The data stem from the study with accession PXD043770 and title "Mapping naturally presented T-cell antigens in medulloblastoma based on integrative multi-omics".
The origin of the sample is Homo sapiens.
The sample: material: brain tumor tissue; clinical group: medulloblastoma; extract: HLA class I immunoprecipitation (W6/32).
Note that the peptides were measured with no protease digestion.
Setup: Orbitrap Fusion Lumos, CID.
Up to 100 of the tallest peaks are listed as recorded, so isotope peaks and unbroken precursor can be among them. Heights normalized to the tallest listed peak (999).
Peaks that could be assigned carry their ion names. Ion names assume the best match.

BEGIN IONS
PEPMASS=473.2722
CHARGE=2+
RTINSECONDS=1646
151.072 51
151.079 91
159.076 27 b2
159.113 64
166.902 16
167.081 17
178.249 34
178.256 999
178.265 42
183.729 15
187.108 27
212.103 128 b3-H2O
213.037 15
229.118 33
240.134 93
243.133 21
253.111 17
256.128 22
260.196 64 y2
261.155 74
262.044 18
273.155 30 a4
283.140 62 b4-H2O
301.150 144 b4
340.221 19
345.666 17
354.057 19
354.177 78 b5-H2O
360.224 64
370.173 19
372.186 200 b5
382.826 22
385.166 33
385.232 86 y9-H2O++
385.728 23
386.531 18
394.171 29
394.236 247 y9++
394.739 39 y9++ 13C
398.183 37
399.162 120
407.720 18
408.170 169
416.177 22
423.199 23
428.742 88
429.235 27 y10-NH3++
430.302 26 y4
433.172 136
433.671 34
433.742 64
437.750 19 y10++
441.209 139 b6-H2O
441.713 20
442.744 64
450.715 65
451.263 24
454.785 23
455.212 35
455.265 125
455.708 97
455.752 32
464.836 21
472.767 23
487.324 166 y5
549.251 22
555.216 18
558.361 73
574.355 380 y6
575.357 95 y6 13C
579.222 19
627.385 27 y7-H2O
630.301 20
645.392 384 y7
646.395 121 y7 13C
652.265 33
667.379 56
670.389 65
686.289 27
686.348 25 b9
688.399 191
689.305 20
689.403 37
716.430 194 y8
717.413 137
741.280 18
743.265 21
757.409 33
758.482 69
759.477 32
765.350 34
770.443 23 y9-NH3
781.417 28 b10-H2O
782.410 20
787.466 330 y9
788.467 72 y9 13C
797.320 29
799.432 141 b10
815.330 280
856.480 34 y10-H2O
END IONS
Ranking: {"ASAAASGGLLK": "secure, 99%"}
Monoisotopic mass: 944.5291 Da
Intensity explained: 43%
Backbone bonds with an ion: 9 of 10
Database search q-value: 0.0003
From protein: Deubiquitinating protein VCPIP1 (VCPIP1, Q96JH7)
Organism: Homo sapiens
Residues whose order the peaks leave open: G8-L9
Probable second peptide in the scan: YPHSGGSEL (2+), giving b3 398.183, y6 549.251, b7 686.289, b8 815.330